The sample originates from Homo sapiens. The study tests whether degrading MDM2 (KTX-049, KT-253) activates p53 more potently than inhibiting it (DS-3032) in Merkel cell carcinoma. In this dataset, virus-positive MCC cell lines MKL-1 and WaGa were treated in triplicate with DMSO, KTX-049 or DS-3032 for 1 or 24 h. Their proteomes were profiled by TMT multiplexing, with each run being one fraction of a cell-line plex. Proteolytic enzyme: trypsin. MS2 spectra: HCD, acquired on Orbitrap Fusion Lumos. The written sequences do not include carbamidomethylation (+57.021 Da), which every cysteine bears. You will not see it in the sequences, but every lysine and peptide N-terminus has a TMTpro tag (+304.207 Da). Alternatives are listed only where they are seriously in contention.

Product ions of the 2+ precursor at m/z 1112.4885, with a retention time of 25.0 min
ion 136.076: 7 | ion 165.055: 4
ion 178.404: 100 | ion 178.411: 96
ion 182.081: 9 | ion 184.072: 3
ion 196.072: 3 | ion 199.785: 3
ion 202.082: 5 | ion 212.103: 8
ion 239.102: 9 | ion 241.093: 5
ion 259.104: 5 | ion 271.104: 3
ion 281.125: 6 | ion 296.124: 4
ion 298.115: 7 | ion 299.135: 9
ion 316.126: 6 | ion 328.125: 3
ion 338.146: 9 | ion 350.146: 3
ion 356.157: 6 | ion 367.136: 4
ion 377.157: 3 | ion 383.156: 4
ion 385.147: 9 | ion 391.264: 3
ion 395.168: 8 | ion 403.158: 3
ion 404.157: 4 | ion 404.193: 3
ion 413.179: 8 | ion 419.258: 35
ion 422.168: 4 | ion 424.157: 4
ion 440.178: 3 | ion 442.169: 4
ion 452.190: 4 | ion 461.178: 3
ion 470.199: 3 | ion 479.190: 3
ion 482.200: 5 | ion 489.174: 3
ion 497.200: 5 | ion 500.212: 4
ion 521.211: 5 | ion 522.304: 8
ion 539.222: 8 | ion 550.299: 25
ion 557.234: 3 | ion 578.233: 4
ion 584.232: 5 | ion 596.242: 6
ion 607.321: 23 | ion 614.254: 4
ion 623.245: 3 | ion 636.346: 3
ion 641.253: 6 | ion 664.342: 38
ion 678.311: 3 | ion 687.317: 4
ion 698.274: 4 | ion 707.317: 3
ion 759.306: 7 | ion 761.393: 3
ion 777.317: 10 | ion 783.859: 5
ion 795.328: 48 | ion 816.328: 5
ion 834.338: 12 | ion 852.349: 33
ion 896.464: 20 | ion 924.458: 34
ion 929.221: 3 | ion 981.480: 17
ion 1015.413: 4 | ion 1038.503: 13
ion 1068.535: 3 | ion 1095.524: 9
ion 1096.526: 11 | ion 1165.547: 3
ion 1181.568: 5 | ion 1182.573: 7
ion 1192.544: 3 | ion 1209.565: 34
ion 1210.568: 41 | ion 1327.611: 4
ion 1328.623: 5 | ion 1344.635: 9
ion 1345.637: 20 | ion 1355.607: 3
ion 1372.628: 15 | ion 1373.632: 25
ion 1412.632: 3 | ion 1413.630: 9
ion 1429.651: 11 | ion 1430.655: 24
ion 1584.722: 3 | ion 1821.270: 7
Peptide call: NMGGPYGGGNYGPGGSGGSGGY, probability 0.99
Modifications: only the fixed ones; Elemental formula: C88[13C]7H135N25[15N]2O33S; Calculated monoisotopic mass: 2222.9612 Da; Explained intensity: 55%; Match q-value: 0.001; Protein's organism: Homo sapiens; Observed mass: 2222.962 Da; Specificity: one end was not made by the enzyme; Order taken from the database: none
Peak labels:
136.08 imm. Y
182.08 y1
184.07 GGS-H2O internal
202.08 GGS internal
212.10 GGP internal
239.10 y2
259.10 GGSG internal
296.12 y3
299.14 PGGS internal
356.16 PGGSG internal
383.16 y4
391.26 a1
413.18 PGGSGG internal
419.26 b1
422.17 y5-H2O
440.18 y5
479.19 y6-H2O
497.20 y6
522.30 a2
550.30 b2
584.23 y7
607.32 b3
623.25 y8-H2O
636.35 a4
641.25 y8
664.34 b4
698.27 y9
761.39 b5
777.32 y10-H2O
795.33 y10
834.34 y11-H2O
852.35 y11
896.46 a6
924.46 b6
981.48 b7
1015.41 y12
1038.50 b8
1095.52 b9
1096.53 b9 13C
1181.57 a10
1182.57 a10 13C
1192.54 b10-NH3
1209.57 b10
1210.57 b10 13C
1344.64 a11
1355.61 b11-NH3
1372.63 b11
1412.63 b12-NH3
1429.65 b12